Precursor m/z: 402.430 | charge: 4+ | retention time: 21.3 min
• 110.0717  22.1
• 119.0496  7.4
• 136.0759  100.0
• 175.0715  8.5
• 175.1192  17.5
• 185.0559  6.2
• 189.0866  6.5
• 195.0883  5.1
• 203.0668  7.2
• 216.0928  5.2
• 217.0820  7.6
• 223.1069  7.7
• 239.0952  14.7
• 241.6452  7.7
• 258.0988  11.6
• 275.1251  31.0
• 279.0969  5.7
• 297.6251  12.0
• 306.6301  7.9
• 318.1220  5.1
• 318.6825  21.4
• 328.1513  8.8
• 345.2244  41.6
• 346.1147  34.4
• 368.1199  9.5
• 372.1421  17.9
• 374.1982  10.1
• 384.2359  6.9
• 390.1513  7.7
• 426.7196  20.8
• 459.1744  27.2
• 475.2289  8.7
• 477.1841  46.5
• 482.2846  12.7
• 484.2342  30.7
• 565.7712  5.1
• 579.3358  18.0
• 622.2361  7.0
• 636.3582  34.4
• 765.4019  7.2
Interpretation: HHDSYDSEGPHGLR - 0.99
Formula: C67H95N23O24
Share of listed intensity explained: 82%
Bonds covered: 11 of 13
Neutral mass: 1605.691 Da
Order not shown by the fragments: G12-L13
Explained peaks:
136.0759  Y immonium
477.1841  b4
345.2244  y3
636.3582  y6
275.1251  b2
484.2342  y9 2+
459.1744  b4-H2O
110.0717  H immonium
318.6825  y6 2+
426.7196  y8 2+
579.3358  y5
372.1421  b3-H2O
175.1192  y1
239.0952  b4 2+
482.2846  y4
374.1982  y7-H2O 2+
475.2289  y9-H2O 2+
175.0715  internal DS-CO
241.6452  y4 2+
390.1513  b3
217.0820  internal SE
765.4019  y7
203.0668  internal DS
622.2361  b5-H2O
189.0866  internal SE-CO
185.0559  internal DS-H2O
279.0969  internal YD
195.0883  internal HG

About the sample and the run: Sample from Homo sapiens. Note that fragmentation was by HCD.